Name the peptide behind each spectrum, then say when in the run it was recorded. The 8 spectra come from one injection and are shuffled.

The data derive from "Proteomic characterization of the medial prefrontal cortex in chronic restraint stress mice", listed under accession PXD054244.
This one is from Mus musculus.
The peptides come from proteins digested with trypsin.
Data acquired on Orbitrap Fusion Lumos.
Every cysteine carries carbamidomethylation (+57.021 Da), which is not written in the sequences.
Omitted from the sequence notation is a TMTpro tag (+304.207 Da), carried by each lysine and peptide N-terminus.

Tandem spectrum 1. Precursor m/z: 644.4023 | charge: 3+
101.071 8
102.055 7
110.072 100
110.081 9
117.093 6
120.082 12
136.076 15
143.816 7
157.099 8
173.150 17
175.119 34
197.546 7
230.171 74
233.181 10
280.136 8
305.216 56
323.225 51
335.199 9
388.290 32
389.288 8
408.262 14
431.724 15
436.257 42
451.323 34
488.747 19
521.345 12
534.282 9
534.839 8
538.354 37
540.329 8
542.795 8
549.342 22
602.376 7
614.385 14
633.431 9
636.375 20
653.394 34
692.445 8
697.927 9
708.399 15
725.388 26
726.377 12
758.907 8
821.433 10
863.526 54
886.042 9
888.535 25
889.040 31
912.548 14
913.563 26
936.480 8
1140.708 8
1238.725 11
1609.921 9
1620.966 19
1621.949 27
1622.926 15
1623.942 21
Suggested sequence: MISKPIDSK
ID confidence: secure
Peak assignments: whole tag at 305.216, a1 at 408.262, b1 at 436.257, y1 at 451.323, a2 at 521.345, b4++ at 534.839, y2 at 538.354, b2 at 549.342, internal ISK at 633.431, b3 at 636.375, y5 at 863.526
Elution time: 31.4 minutes

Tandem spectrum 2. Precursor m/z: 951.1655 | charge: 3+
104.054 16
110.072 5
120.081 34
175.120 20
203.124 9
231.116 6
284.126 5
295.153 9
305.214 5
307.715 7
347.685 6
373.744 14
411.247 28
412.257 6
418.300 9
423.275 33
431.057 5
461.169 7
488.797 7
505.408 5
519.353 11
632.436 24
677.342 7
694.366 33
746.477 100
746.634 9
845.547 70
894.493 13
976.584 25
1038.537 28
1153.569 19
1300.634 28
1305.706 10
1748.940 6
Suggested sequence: LTLNVMVDDFVFDGSSLPADVHR
ID confidence: secure
Peak assignments: immonium M at 104.054, immonium H at 110.072, immonium F at 120.081, y1 at 175.120, internal VM-CO at 203.124, internal VM at 231.116, internal PAD at 284.126, y2-NH3 at 295.153, whole tag at 305.214, y6++ at 347.685, y3 at 411.247, b1 at 418.300, internal MVDD at 461.169, b2 at 519.353, b3 at 632.436, y6-NH3 at 677.342, y6 at 694.366, b4 at 746.477, b5 at 845.547, y8 at 894.493, b6 at 976.584, y10 at 1038.537, y11 at 1153.569, y12 at 1300.634, b9 at 1305.706
Elution time: 59.0 minutes

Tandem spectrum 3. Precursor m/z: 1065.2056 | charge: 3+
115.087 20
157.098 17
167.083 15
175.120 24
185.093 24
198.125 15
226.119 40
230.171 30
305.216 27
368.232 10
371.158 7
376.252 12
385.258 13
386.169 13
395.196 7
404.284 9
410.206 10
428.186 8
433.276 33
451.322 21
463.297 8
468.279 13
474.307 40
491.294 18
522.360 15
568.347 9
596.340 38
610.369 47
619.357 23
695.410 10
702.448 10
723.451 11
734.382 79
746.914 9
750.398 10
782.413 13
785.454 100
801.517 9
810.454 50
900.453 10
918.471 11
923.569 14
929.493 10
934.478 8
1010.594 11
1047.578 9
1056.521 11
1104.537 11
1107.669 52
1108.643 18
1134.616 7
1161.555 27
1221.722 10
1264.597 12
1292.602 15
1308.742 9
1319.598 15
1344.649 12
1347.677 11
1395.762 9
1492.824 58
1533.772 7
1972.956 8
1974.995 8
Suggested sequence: WQDPSADGMPSPQPSSNPSLSLPQPLR
ID confidence: secure
Peak assignments: y1 at 175.120, whole tag at 305.216, y3-NH3 at 368.232, internal DPSA at 371.158, y3 at 385.258, internal PSSN at 386.169, internal PSPQ at 410.206, a1 at 463.297, b1 at 491.294, y5 at 610.369, b2 at 619.357, y6 at 723.451, b3 at 734.382, y14++ at 746.914, b5-H2O at 900.453, b5 at 918.471, y8 at 923.569, y9 at 1010.594, b7 at 1104.537, y10 at 1107.669, b8 at 1161.555, y11 at 1221.722, a9 at 1264.597, b9 at 1292.602, y12 at 1308.742, y13 at 1395.762, y14 at 1492.824
Elution time: 47.8 minutes

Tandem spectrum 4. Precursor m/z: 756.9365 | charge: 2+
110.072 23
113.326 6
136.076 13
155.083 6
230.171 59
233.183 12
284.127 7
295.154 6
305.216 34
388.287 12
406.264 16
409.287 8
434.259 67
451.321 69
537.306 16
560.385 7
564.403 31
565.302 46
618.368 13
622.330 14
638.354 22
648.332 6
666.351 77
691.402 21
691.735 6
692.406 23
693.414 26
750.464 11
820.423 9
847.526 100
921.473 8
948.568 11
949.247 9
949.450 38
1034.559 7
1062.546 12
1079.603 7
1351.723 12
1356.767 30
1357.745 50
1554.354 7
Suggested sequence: EMTPGEIK
ID confidence: secure
Peak assignments: internal PG at 155.083, internal PGE at 284.127, whole tag at 305.216, a1 at 406.264, b1 at 434.259, y1 at 451.321, a2 at 537.306, y2 at 564.403, b2 at 565.302, a3 at 638.354, b3-H2O at 648.332, b3 at 666.351, y4 at 750.464, b5 at 820.423, y5 at 847.526, a6 at 921.473, y6 at 948.568, b6 at 949.450, a7 at 1034.559, b7 at 1062.546, y7 at 1079.603
Elution time: 31.6 minutes

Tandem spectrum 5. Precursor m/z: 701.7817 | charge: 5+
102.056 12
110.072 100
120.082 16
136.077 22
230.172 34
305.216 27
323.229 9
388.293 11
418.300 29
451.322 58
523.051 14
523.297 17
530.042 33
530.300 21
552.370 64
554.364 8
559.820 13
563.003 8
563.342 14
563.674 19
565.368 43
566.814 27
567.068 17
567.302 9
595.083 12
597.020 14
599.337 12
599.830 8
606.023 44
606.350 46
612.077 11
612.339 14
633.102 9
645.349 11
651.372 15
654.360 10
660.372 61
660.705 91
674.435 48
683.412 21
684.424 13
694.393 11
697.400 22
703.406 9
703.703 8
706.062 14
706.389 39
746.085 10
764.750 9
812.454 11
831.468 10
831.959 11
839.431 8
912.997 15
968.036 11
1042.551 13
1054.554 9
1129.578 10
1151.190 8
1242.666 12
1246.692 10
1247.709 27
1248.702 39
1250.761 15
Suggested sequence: KSEEDGKEYHFISTEEMTK
ID confidence: secure
Peak assignments: immonium E at 102.056, immonium H at 110.072, immonium F at 120.082, immonium Y at 136.077, whole tag at 305.216, y1 at 451.322, y2 at 552.370, b7+++ at 563.003, b7+++ iso1 at 563.342, b7+++ iso2 at 563.674, b5++ at 599.337, b8+++ at 606.023, b9+++ at 660.372, b9+++ iso1 at 660.705, y3 at 683.412, b10+++ at 706.062, y4 at 812.454, y6 at 1042.551, y7 at 1129.578, y8 at 1242.666
Elution time: 33.1 minutes

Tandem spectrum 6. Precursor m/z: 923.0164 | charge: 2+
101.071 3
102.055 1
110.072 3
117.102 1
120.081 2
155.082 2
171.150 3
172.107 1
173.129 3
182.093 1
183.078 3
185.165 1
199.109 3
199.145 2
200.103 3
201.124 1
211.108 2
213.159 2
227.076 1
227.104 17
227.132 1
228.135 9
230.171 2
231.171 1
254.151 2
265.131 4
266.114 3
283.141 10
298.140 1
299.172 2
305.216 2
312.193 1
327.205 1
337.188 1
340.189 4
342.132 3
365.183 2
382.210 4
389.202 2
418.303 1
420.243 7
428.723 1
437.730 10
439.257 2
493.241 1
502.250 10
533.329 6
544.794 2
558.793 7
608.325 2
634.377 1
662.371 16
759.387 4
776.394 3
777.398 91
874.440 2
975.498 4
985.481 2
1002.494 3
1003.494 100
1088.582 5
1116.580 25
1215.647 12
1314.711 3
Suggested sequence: DIEDPEIVVQATVL
ID confidence: secure
Peak assignments: immonium Q at 101.071, immonium E at 102.055, internal VV-CO at 171.150, internal QA-CO at 172.107, internal TV-CO at 173.129, internal PE-CO at 199.109, internal VV at 199.145, internal QA at 200.103, internal TV at 201.124, y2-H2O at 213.159, internal PE at 227.104, internal VQ at 228.135, y2 at 231.171, internal VQA at 299.172, whole tag at 305.216, internal VVQ at 327.205, internal PEI at 340.189, internal EDP at 342.132, b1 at 420.243, internal PEIV at 439.257, b2 at 533.329, a3 at 634.377, b3 at 662.371, b4-H2O at 759.387, b4 at 777.398, a6 at 975.498, b6-H2O at 985.481, b6 at 1003.494, a7 at 1088.582, b7 at 1116.580, b8 at 1215.647, b9 at 1314.711
Elution time: 58.6 minutes

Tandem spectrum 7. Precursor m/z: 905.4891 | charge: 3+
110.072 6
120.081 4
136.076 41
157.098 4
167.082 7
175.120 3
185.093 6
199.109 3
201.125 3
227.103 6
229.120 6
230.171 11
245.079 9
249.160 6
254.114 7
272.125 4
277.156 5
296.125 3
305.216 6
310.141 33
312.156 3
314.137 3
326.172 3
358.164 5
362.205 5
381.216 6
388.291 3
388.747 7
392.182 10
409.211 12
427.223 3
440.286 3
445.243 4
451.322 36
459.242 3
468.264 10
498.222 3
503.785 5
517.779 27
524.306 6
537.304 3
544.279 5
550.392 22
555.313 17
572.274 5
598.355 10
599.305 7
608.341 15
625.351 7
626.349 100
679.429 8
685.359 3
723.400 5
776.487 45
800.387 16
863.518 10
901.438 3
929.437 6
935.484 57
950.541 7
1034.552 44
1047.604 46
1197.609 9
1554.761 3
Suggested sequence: YSAPPDVYLDEIPSSPEVK
ID confidence: secure
Peak assignments: immonium Y at 136.076, internal PS-CO at 157.098, internal PS-H2O at 167.082, internal PS at 185.093, internal PE-CO at 199.109, internal LD-CO at 201.125, internal PE at 227.103, internal LD at 229.120, internal DE at 245.079, internal YL-CO at 249.160, internal PSS-H2O at 254.114, internal PSS at 272.125, internal YL at 277.156, internal SPE-H2O at 296.125, whole tag at 305.216, internal PPD at 310.141, internal PDV at 312.156, internal SPE at 314.137, internal PEV at 326.172, internal LDE at 358.164, y4++ at 388.747, internal YLD at 392.182, internal PPDV at 409.211, internal EIPS at 427.223, a1 at 440.286, y1 at 451.322, internal PSSPE at 498.222, y7++ at 524.306, b2-H2O at 537.304, y2 at 550.392, b2 at 555.313, internal PPDVY at 572.274, a3 at 598.355, b3-H2O at 608.341, b3 at 626.349, y3 at 679.429, internal PPDVYL at 685.359, b4 at 723.400, y4 at 776.487, y5 at 863.518, b6 at 935.484, b7 at 1034.552, y7 at 1047.604, b8 at 1197.609, b11 at 1554.761
Elution time: 47.7 minutes

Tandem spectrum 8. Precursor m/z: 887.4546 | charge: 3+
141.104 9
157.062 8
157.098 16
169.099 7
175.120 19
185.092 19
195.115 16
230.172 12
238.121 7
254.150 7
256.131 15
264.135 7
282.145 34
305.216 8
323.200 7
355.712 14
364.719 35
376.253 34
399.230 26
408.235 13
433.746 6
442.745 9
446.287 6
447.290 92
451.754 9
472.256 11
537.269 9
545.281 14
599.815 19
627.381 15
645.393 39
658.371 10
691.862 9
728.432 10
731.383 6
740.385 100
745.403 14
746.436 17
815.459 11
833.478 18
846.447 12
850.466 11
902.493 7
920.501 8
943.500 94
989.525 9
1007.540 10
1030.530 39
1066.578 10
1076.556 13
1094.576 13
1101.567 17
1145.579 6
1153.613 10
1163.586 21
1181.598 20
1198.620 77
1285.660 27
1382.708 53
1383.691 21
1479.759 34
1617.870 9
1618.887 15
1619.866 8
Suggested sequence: AAPTTSSSSSPPSPASPTSLNQGAR
ID confidence: secure
Peak assignments: internal AP-CO at 141.104, internal SP-CO at 157.098, internal AP at 169.099, y1 at 175.120, internal SP at 185.092, internal PP at 195.115, internal SPA-H2O at 238.121, internal SPA at 256.131, internal SPP-H2O at 264.135, internal SPP at 282.145, whole tag at 305.216, b1 at 376.253, b2 at 447.290, y9++ at 472.256, internal PPSPAS at 537.269, y5 at 545.281, y12++ at 599.815, b4-H2O at 627.381, b4 at 645.393, y6 at 658.371, y14++ at 691.862, b5-H2O at 728.432, y15-H2O++ at 731.383, y15++ at 740.385, y7 at 745.403, b5 at 746.436, b6-H2O at 815.459, b6 at 833.478, y8 at 846.447, b7-H2O at 902.493, b7 at 920.501, y9 at 943.500, b8-H2O at 989.525, b8 at 1007.540, y10 at 1030.530, a9 at 1066.578, b9-H2O at 1076.556, b9 at 1094.576, y11 at 1101.567, a10 at 1153.613, b10-H2O at 1163.586, b10 at 1181.598, y12 at 1198.620, y13 at 1285.660, y14 at 1382.708, y15 at 1479.759
Elution time: 25.4 minutes